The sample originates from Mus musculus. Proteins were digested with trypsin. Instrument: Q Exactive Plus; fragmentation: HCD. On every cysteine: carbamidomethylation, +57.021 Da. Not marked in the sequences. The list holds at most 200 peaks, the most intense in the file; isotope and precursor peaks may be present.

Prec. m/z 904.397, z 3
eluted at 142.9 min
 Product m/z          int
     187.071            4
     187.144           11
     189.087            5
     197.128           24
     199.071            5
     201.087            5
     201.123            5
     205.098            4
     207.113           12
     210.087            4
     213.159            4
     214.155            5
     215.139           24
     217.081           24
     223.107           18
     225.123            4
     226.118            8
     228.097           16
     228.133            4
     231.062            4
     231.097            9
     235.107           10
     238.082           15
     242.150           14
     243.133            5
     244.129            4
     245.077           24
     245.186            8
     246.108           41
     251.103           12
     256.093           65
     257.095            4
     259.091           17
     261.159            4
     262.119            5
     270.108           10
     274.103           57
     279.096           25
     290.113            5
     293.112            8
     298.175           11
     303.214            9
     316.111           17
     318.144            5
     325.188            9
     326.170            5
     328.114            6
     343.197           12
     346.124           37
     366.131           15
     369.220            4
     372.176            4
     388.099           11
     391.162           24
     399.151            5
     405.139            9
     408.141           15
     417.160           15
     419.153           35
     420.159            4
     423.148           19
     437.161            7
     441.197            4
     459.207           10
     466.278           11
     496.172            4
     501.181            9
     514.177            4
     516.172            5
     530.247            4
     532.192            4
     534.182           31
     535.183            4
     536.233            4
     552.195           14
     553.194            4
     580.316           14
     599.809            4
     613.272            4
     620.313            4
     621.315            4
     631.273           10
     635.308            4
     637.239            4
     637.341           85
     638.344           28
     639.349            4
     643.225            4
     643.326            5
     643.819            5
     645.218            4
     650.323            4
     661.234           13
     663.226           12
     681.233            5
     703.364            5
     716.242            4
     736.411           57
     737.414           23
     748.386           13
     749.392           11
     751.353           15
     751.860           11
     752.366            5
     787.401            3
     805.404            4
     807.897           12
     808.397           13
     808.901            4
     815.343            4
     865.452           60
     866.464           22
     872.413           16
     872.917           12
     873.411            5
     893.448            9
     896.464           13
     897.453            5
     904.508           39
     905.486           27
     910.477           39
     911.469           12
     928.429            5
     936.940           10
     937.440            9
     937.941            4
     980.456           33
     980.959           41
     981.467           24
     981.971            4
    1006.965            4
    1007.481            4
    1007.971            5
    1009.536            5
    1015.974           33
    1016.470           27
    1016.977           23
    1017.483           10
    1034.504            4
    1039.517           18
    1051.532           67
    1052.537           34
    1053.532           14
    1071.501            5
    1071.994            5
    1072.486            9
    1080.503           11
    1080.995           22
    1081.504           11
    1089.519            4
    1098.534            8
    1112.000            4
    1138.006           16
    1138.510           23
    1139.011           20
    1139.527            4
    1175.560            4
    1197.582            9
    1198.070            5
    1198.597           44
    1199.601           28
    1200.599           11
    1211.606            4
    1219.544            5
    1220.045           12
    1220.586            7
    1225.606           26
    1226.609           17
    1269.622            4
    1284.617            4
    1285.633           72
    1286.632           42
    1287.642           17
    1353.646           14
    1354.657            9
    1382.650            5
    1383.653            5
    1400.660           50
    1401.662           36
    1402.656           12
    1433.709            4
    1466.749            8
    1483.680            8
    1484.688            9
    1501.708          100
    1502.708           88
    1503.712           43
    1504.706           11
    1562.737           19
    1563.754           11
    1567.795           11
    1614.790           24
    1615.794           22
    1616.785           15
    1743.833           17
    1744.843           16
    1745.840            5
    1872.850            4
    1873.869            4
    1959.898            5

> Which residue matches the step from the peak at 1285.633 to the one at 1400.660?
The spacing of 115.027 matches aspartate (D), whose residue mass is 115.027.

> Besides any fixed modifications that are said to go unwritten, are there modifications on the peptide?
Yes, list acetylation on the N-terminus.

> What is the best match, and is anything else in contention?
[Acetyl]-SGSYDEASEEITDSFWEVGNYKR
Posterior probability: 99%
Lower-ranked matches: none in contention

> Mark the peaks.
{"303.21": "y2+ +KR", "466.28": "y3+ +Y", "580.32": "y4+ +N", "637.34": "y5+ +G", "736.41": "y6+ +V", "865.45": "y7+ +E", "1051.53": "y8+ +W", "1198.60": "y9+ +F", "599.81": "y9++", "1285.63": "y10+ +S", "643.33": "y10++", "1400.66": "y11+ +D", "1501.71": "y12+ +T", "751.35": "y12++", "1614.79": "y13+ +I", "807.90": "y13++", "1743.83": "y14+ +E", "872.41": "y14++", "936.94": "y15++ +E", "1959.90": "y16+ +S", "980.46": "y16++", "1015.97": "y17++ +A", "1080.50": "y18++ +E", "1138.01": "y19++ +D", "1219.54": "y20++ +Y", "187.07": "b2+ +[Acetyl]-SG", "274.10": "b3+ +S", "437.16": "b4+ +Y", "552.20": "b5+ +D", "681.23": "b6+ +E", "620.31": "y5-NH3+", "1034.50": "y8-NH3+", "1382.65": "y11-H2O+", "1483.68": "y12-H2O+", "1484.69": "y12-NH3+", "928.43": "y15-NH3++", "1006.97": "y17-H2O++", "1071.50": "y18-H2O++", "256.09": "b3-H2O+", "419.15": "b4-H2O+", "534.18": "b5-H2O+", "663.23": "b6-H2O+", "246.11": "a3+", "187.14": "internal IT-CO", "189.09": "internal SE-CO", "197.13": "internal IT-H2O", "199.07": "internal SE-H2O", "201.09": "internal EA", "207.11": "internal SF-CO", "215.14": "internal IT", "217.08": "internal SE", "223.11": "internal SY-CO", "225.12": "internal EI-H2O", "231.10": "internal EE-CO", "235.11": "internal SF", "243.13": "internal EI", "245.08": "internal DE", "251.10": "internal SY", "259.09": "internal EE", "279.10": "internal YD", "316.11": "internal DEA", "328.11": "internal SEE-H2O", "346.12": "internal SEE", "366.13": "internal SYD", "372.18": "internal EEI", "408.14": "internal YDE", "417.16": "internal EASE", "423.15": "internal GSYD", "459.21": "internal SEEI", "257.10": "b3-H2O+ isotope", "420.16": "b4-H2O+ isotope", "535.18": "b5-H2O+ isotope", "553.19": "b5+ isotope", "638.34": "y5+ isotope", "639.35": "y5+ 2nd isotope", "737.41": "y6+ isotope", "751.86": "y12++ isotope", "752.37": "y12++ 2nd isotope", "808.40": "y13++ isotope", "808.90": "y13++ 2nd isotope", "872.92": "y14++ isotope", "873.41": "y14++ 2nd isotope", "937.44": "y15++ isotope", "937.94": "y15++ 2nd isotope", "980.96": "y16++ isotope", "981.47": "y16++ 2nd isotope", "981.97": "y16++ 3rd isotope", "1016.47": "y17++ isotope", "1016.98": "y17++ 2nd isotope", "1017.48": "y17++ 3rd isotope", "1052.54": "y8+ isotope", "1053.53": "y8+ 2nd isotope", "1071.99": "y18-H2O++ isotope", "1081.00": "y18++ isotope", "1081.50": "y18++ 2nd isotope", "1138.51": "y19++ isotope", "1139.01": "y19++ 2nd isotope", "1199.60": "y9+ isotope", "1200.60": "y9+ 2nd isotope", "1220.05": "y20++ isotope", "1286.63": "y10+ isotope", "1287.64": "y10+ 2nd isotope", "1383.65": "y11-H2O+ isotope", "1401.66": "y11+ isotope", "1402.66": "y11+ 2nd isotope", "1502.71": "y12+ isotope", "1503.71": "y12+ 2nd isotope", "1504.71": "y12+ 3rd isotope", "1615.79": "y13+ isotope", "1616.79": "y13+ 2nd isotope", "1744.84": "y14+ isotope", "1745.84": "y14+ 2nd isotope"}

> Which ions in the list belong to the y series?
y2, y3, y4, y5, y6, y7, y8, y9, y10, y11, y12, y13, y14, y15, y16, y17, y18, y19 and y20.

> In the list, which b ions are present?
b2, b3, b4, b5 and b6.